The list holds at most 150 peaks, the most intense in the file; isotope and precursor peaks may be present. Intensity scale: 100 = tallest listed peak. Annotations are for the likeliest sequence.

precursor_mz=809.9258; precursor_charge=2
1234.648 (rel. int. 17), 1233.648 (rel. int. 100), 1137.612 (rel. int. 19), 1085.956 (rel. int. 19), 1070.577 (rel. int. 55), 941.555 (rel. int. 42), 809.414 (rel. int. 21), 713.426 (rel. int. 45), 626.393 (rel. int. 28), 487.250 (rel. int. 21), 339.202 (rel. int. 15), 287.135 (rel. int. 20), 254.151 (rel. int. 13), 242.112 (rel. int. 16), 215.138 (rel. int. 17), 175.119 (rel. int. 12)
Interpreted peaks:
y1 +R	175.119
y6	626.393
y7 +S	713.426
y9 +DL	941.555
y10 +E	1070.577
y11 +Y	1233.648
b4	287.135
int. SGP	242.112
int. GPAI	339.202
y11 13C	1234.648
First choice: ASAGVYEDLSGPAILR, probability 0.90
PTMs: none | Chemical formula: C71H115N19O24 | Mass error: +0.5 ppm | Explained intensity: 76% | Cleavages seen: 7 of 15 | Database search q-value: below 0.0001 | Measured neutral mass: 1617.837 Da

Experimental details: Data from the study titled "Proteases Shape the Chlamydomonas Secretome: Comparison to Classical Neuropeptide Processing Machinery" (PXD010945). Biological source: Chlamydomonas reinhardtii. The protein sample was treated with trypsin for digestion. Note that the instrument was Orbitrap Fusion.